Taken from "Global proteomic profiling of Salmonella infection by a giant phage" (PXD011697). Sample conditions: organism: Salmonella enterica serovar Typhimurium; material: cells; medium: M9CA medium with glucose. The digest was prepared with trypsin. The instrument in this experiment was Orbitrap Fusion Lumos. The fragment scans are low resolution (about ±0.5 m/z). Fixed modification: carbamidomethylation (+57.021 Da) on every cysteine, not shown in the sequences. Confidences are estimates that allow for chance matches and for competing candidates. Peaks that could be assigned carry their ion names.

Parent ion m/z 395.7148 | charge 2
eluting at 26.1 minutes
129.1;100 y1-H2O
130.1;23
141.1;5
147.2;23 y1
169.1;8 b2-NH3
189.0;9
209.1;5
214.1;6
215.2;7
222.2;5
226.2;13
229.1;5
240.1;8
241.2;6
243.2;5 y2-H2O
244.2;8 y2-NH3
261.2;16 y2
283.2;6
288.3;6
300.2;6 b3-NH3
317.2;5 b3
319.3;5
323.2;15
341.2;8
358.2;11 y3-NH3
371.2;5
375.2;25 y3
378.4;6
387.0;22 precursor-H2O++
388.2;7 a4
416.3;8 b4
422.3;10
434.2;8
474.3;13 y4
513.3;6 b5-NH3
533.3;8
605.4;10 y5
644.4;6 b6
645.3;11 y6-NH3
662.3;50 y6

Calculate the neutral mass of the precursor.
(m/z − 1.00728) × 2 = 789.415 Da.

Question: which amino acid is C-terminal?
Lysine, symbol K.

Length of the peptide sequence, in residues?
7 amino acid residues.

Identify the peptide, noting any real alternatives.
KGMVNNK
Probability correct: 99%

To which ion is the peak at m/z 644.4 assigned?
At m/z 644.4: b6, corresponding to the first 6 residues (KGMVNN), charge 1+.

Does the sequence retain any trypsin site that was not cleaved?
The chain stayed uncut after K1, which makes 1.

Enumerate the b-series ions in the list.
b3, b4 and b6.